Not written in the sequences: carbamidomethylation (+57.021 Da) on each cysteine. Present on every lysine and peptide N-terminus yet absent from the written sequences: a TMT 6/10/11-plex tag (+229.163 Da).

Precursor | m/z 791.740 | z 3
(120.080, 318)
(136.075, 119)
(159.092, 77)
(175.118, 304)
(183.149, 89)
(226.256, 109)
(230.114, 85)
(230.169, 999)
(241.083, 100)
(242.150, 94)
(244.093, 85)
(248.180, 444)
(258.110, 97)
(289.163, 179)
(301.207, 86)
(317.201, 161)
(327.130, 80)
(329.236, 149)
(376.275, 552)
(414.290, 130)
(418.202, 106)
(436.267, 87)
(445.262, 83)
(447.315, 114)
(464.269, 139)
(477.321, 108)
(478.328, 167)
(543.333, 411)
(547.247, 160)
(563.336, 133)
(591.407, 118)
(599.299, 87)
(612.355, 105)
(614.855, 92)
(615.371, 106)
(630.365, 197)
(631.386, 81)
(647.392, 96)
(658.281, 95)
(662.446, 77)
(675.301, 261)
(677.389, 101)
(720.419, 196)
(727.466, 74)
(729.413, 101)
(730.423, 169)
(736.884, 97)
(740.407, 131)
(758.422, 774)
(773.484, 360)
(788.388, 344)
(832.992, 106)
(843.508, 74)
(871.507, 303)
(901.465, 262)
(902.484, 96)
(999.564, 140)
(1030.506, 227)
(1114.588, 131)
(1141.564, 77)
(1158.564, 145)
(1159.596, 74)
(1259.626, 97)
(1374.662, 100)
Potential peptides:
1. ALESQLQDTQELLQEENR | near certain, 99%
Modifications: only the fixed ones
Intensity explained: 56%
Marked peaks: [(175.118, "y1"), (289.163, "y2"), (418.202, "y3"), (547.247, "y4"), (675.301, "y5"), (788.388, "y6"), (901.465, "y7"), (1030.506, "y8"), (1158.564, "y9"), (1259.626, "y10"), (1374.662, "y11"), (301.207, "b1"), (414.290, "b2"), (543.333, "b3"), (630.365, "b4"), (758.422, "b5"), (871.507, "b6"), (999.564, "b7"), (1114.588, "b8"), (658.281, "y5-NH3"), (612.355, "b4-H2O"), (740.407, "b5-H2O"), (730.423, "a5"), (843.508, "a6"), (230.114, "TQ internal"), (242.150, "QL internal"), (244.093, "QD internal"), (258.110, "QE internal"), (230.169, "whole tag")]

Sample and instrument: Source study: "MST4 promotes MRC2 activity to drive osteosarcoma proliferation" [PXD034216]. Sample organism: Homo sapiens. Sample conditions: strain: SaOS-2; material: osteosarcoma cells; tmt mix: MST4 overexpression and empty vector control, three replicates each. The digest was prepared with trypsin. Data were collected with HCD fragmentation on Orbitrap Fusion.